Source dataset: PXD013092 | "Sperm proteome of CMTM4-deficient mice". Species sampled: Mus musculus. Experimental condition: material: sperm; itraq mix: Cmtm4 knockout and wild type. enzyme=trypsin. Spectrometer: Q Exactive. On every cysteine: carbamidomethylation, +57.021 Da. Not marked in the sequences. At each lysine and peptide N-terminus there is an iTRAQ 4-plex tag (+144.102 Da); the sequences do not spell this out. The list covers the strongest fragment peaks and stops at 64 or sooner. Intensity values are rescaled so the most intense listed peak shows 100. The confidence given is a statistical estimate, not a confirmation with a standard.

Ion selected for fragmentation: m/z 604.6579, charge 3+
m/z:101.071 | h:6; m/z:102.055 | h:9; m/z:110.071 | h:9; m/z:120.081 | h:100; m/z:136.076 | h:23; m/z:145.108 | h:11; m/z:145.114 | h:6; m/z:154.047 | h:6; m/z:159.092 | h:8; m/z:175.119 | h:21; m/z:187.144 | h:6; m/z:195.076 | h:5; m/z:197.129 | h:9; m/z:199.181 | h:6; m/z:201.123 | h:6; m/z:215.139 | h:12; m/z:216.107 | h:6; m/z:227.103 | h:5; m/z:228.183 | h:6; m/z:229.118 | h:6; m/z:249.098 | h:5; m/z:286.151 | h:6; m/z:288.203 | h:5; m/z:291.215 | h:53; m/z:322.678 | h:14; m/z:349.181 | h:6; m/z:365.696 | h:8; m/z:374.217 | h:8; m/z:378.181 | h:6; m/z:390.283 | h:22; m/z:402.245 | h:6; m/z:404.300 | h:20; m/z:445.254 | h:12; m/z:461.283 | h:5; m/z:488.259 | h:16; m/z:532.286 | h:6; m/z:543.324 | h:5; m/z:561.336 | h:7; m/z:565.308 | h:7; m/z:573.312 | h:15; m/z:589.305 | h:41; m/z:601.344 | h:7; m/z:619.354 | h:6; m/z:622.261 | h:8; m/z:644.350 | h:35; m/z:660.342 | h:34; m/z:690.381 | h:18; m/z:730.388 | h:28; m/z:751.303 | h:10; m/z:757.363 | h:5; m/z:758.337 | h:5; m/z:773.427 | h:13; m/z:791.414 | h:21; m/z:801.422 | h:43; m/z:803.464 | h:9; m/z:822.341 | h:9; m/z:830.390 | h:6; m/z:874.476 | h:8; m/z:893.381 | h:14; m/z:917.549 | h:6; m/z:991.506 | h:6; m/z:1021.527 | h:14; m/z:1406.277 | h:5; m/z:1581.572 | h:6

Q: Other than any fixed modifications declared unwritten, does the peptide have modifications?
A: No modifications to list.

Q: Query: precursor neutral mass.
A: The value is 1810.952 Da, the product of (m/z − 1.00728) and 3.

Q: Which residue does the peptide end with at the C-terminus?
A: R, arginine.

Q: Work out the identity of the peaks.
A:
m/z 175.12: y1 +R
m/z 532.29: y6
m/z 589.31: y7 +G
m/z 660.34: y8 +A
m/z 773.43: y9 +I
m/z 874.48: y10 +T
m/z 374.22: b3 +ASA
m/z 445.25: b4 +A
m/z 573.31: b5 +Q
m/z 644.35: b6 +A
m/z 791.41: b7 +F
m/z 286.15: y3-17
m/z 101.07: Imm-Q
m/z 120.08: Imm-F
m/z 145.11: whole tag

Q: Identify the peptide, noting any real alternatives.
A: ASAAQAFFTIAGAASGAR, probability 0.99